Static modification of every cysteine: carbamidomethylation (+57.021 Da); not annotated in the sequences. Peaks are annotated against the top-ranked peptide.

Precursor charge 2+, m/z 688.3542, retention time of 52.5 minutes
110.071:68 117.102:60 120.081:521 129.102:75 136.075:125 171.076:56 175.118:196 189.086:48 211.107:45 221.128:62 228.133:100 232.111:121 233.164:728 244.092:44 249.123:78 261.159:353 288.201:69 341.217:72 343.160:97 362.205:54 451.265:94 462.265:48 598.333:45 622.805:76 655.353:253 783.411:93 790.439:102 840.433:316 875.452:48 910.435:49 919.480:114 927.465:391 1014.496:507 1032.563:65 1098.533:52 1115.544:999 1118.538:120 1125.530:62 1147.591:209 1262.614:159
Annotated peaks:
175.118 y1
288.201 y2
451.265 y3
598.333 y4
655.353 y5
783.411 y6
840.433 y7
927.465 y8
1014.496 y9
1115.544 y10
1262.614 y11
261.159 b2
362.205 b3
910.435 y8-NH3
622.805 y11-H2O 2+
233.164 a2
171.076 int. TS-H2O
189.086 int. TS
221.128 int. FT-CO
249.123 int. FT
120.081 F immonium
136.075 Y immonium
Sequence: IFTSSGQGFYLR (prob. 99%)
Modified residues: none
Calculated monoisotopic mass: 1374.6932 Da
Precursor mass error: +0.5 ppm
Explained intensity: 78%
Bond coverage: 11 of 11
Neutral mass: 1374.694 Da
Order taken from the database: none

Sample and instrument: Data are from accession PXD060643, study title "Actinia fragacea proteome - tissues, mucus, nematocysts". The biological source of the sample is Actinia fragacea. The sample: material: nematocysts; extract: SDT buffer protein extract, trypsin digest. The enzyme used for digestion was trypsin. MS used: Q Exactive HF.